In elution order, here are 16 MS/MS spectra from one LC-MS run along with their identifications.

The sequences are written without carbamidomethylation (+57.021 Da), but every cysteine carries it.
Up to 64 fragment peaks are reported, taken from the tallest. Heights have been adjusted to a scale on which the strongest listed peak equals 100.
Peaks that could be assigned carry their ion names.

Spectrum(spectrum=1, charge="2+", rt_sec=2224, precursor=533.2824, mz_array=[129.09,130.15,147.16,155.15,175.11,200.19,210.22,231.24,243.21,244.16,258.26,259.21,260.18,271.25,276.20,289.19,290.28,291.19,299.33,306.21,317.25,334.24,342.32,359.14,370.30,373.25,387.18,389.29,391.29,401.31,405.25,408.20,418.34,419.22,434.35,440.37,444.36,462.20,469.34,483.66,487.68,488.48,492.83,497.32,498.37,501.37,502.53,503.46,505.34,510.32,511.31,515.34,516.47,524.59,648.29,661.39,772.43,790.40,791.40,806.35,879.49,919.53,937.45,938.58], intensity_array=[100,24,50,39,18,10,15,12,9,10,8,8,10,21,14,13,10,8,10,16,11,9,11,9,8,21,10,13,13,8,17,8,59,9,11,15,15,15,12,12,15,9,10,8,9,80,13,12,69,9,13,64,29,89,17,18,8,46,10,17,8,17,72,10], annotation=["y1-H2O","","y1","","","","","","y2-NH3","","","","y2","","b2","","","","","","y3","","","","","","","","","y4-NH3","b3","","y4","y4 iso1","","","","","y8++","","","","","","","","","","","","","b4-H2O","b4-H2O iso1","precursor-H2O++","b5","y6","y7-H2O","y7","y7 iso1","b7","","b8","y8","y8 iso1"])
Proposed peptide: KFEQDTGIK
Probability: 99%
Calculated monoisotopic mass: 1064.5502 Da; Error: +0.0 ppm; Intensity explained: 52%

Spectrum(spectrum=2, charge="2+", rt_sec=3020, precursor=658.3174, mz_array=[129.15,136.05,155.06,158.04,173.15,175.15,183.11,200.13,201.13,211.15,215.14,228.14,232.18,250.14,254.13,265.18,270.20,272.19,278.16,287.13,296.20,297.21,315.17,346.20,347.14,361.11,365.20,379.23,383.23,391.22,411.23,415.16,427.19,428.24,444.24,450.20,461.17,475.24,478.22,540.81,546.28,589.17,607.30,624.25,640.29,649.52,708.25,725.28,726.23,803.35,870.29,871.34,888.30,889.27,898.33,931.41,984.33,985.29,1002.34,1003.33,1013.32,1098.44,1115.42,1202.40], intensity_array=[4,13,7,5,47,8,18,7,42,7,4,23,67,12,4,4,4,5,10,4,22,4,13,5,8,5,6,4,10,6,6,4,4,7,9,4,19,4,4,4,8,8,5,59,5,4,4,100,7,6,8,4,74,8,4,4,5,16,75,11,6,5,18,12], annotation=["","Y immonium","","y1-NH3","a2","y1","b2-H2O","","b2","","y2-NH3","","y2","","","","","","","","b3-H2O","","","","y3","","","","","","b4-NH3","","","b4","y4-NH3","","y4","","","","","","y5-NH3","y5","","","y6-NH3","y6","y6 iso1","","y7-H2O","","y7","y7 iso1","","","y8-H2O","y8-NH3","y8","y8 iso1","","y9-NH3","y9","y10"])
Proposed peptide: LSLNYTYNDGR
Probability: 99%
Calculated monoisotopic mass: 1314.6204 Da; Error: -0.1 ppm; Intensity explained: 76%

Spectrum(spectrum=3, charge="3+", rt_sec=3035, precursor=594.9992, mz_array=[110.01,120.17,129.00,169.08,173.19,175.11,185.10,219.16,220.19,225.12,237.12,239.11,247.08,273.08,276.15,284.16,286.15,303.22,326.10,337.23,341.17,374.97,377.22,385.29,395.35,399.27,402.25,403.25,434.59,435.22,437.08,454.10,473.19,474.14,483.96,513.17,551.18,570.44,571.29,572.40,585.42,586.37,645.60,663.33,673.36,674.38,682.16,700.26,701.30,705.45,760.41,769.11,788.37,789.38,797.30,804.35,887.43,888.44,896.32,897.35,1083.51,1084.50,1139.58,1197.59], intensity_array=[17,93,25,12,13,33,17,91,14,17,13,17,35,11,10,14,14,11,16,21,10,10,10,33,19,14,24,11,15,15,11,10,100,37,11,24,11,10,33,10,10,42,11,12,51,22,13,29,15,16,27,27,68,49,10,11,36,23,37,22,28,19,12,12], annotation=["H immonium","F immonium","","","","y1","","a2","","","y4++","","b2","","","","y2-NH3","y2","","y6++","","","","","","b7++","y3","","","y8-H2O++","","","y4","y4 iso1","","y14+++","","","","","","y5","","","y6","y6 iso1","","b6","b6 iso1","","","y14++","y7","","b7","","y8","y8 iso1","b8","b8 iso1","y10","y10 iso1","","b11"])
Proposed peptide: VFQTHSPVVDSIAVKR
Probability: 99%
Calculated monoisotopic mass: 1781.9788 Da; Error: -1.7 ppm; Intensity explained: 65%

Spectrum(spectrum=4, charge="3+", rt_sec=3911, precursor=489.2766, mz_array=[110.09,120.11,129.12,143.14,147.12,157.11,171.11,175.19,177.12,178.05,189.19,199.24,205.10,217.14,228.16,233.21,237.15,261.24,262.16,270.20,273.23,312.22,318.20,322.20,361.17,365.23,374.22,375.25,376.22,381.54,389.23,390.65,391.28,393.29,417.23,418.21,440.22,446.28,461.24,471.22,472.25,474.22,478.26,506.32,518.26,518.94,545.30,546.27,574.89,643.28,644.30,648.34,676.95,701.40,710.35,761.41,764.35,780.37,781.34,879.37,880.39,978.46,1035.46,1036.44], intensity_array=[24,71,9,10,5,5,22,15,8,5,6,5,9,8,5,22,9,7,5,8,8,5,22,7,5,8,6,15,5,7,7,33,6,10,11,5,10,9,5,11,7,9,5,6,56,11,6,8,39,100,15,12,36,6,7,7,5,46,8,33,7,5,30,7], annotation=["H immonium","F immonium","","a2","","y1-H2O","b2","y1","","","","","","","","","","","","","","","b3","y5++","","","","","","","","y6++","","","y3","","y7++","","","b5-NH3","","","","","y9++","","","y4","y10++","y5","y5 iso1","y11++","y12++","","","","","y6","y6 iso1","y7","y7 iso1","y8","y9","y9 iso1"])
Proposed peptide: IGFIGVVHPELER
Probability: 99%
Calculated monoisotopic mass: 1464.8089 Da; Error: -0.6 ppm; Intensity explained: 70%

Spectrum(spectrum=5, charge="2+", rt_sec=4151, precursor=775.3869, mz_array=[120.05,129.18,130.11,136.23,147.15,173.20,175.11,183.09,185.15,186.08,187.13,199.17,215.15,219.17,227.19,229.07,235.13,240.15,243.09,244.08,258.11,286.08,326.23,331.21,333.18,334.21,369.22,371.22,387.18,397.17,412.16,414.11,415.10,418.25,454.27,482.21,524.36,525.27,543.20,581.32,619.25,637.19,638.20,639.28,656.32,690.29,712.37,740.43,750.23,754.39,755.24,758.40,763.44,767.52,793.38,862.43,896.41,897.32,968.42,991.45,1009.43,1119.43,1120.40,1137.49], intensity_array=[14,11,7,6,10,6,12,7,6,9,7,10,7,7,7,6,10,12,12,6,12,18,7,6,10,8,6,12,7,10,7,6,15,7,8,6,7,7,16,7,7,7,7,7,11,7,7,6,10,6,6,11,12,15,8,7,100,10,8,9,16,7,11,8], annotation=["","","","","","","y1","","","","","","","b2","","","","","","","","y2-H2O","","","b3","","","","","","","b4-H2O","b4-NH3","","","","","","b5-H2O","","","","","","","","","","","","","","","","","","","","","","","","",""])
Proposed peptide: FANVEEGIWTVER
Probability: 90%
Calculated monoisotopic mass: 1548.7573 Da; Error: +1.3 ppm; Intensity explained: 13%

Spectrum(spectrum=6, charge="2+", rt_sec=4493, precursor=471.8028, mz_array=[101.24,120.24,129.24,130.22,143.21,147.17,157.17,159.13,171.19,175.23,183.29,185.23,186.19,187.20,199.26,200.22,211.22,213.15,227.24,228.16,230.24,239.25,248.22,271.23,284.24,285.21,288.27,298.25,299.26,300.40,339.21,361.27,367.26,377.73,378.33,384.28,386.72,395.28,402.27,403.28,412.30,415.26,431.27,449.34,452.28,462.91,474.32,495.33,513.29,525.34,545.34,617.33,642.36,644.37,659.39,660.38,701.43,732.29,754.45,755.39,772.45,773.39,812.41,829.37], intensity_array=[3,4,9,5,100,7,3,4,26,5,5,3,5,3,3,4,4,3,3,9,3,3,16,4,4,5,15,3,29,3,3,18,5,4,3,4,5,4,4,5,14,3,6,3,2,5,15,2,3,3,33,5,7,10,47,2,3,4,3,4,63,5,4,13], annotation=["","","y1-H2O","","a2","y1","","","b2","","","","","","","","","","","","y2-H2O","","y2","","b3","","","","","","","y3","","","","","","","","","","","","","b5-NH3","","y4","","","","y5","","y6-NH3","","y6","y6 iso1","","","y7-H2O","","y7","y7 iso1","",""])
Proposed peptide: GILNALLTK
Probability: 99%
Calculated monoisotopic mass: 941.5910 Da; Error: +0.1 ppm; Intensity explained: 59%

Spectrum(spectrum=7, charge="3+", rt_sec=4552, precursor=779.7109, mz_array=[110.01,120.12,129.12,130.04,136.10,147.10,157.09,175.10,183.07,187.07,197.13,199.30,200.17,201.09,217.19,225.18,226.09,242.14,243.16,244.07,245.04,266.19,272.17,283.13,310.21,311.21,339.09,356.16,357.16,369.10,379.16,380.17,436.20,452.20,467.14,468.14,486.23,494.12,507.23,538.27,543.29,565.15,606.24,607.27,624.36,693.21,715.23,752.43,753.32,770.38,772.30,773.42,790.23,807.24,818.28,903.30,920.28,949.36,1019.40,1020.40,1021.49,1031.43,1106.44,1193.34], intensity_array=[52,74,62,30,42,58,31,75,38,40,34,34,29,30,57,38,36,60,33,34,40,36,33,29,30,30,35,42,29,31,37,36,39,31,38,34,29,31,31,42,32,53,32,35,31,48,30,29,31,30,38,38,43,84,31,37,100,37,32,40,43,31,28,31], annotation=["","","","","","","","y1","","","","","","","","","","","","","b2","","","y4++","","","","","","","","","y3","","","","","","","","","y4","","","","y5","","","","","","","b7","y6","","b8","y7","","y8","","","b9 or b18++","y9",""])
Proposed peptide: MINNDTTLQLSSVLNQECTR
Probability: 99%
Calculated monoisotopic mass: 2336.1100 Da; Error: +0.4 ppm; Intensity explained: 25%

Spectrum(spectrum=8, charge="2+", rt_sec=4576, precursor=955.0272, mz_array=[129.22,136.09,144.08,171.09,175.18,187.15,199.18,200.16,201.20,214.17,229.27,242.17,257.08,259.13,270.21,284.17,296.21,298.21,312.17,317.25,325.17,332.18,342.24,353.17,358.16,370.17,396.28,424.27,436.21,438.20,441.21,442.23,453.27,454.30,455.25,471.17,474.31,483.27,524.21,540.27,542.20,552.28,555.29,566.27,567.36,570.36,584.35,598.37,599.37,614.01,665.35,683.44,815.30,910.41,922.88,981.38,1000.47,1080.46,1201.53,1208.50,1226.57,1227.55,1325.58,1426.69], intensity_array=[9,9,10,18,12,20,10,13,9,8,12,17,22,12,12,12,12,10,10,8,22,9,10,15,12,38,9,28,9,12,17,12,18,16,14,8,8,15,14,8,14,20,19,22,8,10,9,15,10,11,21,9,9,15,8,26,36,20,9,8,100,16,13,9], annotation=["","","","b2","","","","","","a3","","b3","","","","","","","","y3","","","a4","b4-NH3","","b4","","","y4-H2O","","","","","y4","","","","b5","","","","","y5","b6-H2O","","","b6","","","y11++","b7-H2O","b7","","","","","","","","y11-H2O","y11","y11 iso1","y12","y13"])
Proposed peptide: LGAQLTVPGEQFLTHAVK
Probability: 99%
Calculated monoisotopic mass: 1908.0469 Da; Error: -3.7 ppm; Intensity explained: 40%

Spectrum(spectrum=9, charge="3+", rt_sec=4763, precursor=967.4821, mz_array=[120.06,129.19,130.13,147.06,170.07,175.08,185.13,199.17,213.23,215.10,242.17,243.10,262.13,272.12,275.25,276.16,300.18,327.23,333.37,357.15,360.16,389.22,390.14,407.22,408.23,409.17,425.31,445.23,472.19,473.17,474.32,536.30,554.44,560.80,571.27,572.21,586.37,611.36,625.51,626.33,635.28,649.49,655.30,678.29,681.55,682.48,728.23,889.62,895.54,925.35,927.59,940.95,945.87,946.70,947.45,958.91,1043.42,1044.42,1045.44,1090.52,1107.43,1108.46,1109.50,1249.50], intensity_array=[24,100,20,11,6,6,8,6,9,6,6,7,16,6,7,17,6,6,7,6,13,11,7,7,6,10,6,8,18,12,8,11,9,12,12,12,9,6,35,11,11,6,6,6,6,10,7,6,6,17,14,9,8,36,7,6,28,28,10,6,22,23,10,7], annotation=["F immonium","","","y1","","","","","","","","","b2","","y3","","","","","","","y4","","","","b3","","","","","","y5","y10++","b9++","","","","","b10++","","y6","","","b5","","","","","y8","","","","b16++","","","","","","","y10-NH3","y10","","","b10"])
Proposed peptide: NM[Oxidation]FIRPTDEELVGFKPDFIVM[Oxidation]NGAK
Probability: 99%
Calculated monoisotopic mass: 2899.4248 Da; Error: -0.1 ppm; Intensity explained: 27%

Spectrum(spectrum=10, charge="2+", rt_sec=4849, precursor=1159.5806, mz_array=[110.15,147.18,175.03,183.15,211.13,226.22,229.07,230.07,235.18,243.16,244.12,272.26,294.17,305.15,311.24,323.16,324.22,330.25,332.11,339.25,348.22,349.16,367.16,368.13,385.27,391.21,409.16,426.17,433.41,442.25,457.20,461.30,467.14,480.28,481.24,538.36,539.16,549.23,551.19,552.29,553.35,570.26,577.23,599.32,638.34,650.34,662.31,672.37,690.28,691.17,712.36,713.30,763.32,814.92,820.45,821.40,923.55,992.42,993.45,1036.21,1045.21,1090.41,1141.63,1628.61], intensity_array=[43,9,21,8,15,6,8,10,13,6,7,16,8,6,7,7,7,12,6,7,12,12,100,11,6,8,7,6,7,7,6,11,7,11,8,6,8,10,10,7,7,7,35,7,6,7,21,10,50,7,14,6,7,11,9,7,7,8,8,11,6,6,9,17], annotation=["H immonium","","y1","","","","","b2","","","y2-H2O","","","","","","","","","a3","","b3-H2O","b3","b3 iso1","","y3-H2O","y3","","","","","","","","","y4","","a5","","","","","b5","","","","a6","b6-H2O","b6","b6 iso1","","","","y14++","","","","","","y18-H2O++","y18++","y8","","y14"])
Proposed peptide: TQHPLLPGAIAEFNQYEFSR
Probability: 90%
Calculated monoisotopic mass: 2317.1491 Da; Error: -1.1 ppm; Intensity explained: 54%

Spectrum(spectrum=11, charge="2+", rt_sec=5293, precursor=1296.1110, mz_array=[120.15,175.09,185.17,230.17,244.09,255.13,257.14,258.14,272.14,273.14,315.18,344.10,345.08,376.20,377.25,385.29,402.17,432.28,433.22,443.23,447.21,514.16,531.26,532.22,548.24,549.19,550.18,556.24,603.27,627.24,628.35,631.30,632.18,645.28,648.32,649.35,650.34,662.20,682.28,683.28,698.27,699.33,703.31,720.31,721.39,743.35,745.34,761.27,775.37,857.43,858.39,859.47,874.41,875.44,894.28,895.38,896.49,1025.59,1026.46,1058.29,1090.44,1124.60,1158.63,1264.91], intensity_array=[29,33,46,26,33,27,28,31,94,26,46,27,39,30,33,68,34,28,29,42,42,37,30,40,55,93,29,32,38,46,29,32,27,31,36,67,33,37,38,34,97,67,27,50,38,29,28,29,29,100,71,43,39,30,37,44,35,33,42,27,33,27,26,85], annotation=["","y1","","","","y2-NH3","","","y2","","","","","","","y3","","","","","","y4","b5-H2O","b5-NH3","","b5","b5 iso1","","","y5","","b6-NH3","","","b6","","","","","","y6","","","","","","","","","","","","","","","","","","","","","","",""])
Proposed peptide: FSNEAVADDAVFHVEM[Oxidation]DALEIPR
Probability: 90%
Calculated monoisotopic mass: 2590.2010 Da; Error: +2.5 ppm; Intensity explained: 25%

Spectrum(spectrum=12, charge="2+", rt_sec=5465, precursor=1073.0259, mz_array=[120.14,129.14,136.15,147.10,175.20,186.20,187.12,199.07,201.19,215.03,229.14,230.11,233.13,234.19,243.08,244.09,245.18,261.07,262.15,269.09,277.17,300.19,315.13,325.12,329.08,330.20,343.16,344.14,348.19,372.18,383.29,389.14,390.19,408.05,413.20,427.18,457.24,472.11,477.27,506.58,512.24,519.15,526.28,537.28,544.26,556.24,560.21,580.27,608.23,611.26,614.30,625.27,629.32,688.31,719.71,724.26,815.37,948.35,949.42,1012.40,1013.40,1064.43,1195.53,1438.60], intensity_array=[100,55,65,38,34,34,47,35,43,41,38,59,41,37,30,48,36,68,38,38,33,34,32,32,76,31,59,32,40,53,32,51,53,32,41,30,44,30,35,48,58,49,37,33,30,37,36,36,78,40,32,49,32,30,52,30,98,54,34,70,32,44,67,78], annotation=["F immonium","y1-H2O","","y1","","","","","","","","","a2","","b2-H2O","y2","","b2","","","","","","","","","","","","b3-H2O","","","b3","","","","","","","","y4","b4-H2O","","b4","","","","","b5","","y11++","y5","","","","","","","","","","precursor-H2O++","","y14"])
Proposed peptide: EMEFAVPGGSPVTAFLHMPK
Probability: 99%
Calculated monoisotopic mass: 2144.0435 Da; Error: -2.9 ppm; Intensity explained: 31%

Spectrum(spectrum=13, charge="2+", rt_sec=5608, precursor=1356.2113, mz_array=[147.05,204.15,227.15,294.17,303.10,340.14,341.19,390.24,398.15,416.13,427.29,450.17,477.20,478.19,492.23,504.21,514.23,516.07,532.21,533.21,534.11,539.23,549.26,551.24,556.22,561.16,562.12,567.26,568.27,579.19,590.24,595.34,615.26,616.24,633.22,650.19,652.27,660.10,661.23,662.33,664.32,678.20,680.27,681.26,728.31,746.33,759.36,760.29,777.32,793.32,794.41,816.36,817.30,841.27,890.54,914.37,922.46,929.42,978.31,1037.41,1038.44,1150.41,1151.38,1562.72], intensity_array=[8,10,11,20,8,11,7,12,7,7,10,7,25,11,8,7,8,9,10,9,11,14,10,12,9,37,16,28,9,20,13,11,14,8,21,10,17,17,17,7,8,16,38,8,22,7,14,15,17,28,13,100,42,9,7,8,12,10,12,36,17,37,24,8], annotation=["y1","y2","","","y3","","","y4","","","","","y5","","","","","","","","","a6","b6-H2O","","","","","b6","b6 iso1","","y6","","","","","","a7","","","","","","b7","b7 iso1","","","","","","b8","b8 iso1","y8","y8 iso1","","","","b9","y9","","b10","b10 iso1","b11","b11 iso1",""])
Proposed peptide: GEATAHLIEDIPTGIYTIPEISSVGK
Probability: 99%
Calculated monoisotopic mass: 2710.4065 Da; Error: +0.6 ppm; Intensity explained: 51%

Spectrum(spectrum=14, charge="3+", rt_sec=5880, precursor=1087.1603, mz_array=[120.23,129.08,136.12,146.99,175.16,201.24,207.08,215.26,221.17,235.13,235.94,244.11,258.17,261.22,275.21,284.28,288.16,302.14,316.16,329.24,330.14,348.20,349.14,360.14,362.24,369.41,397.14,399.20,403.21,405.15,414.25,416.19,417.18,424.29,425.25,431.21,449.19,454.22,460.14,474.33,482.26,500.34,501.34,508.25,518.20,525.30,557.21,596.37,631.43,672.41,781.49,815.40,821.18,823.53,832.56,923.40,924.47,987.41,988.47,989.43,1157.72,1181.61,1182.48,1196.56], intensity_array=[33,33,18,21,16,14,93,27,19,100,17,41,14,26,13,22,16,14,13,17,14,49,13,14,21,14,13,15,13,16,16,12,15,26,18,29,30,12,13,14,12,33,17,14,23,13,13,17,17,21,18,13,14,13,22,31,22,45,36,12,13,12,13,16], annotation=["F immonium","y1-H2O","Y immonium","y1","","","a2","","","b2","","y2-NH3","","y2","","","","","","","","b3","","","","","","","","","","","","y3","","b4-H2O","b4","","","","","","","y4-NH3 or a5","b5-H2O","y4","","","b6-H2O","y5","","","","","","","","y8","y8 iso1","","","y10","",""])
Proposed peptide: SFLTSLGYGFEGDM[Oxidation]LTIDDGHPAM[Oxidation]FTYNK
Probability: 90%
Calculated monoisotopic mass: 3258.4526 Da; Error: +2.0 ppm; Intensity explained: 49%

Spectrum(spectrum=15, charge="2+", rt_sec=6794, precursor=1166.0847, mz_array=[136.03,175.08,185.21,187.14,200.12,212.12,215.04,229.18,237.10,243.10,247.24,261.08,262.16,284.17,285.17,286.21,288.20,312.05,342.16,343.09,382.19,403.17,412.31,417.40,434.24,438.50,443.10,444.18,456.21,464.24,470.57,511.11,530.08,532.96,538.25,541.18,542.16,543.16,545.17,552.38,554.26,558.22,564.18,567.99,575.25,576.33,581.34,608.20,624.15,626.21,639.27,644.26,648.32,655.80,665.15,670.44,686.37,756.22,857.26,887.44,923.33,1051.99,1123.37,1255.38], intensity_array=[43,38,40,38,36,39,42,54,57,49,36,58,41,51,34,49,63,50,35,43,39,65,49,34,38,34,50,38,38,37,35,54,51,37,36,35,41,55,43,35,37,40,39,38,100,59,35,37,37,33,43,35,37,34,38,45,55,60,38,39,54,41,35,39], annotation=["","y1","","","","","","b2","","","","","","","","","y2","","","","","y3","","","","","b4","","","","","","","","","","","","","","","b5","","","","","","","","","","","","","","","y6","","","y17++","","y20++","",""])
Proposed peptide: EVTLDALNAMGEGNMVGLLDIR
Probability: 90%
Calculated monoisotopic mass: 2330.1610 Da; Error: -2.6 ppm; Intensity explained: 16%

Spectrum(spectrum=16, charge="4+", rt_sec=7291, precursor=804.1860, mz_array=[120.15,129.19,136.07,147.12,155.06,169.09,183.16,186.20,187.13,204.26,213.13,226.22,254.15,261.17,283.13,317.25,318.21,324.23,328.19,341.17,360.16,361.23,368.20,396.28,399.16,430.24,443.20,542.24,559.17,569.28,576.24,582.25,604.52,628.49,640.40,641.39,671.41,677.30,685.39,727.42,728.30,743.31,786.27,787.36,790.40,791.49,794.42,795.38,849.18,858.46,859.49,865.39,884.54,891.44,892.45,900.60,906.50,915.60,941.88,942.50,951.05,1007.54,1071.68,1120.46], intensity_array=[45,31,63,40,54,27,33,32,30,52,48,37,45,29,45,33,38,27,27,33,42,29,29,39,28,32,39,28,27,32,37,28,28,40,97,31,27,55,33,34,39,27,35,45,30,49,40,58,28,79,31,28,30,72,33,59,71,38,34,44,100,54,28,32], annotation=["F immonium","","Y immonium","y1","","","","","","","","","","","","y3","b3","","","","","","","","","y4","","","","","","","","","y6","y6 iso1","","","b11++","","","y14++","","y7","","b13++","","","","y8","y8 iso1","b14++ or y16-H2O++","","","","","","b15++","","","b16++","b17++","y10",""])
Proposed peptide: LGFIYQFHHLLPDFTALENVAM[Oxidation]PLLIGK
Probability: 99%
Calculated monoisotopic mass: 3212.7096 Da; Error: +1.6 ppm; Intensity explained: 34%

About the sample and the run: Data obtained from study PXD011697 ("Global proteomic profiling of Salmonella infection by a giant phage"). Taxon: Salmonella phage SPN3US. Sample details: material: cells; medium: M9CA medium with glucose. Digestion protease: trypsin. The peptides were measured on Orbitrap Fusion Lumos. MS2 resolution: low (0.5 m/z tolerance).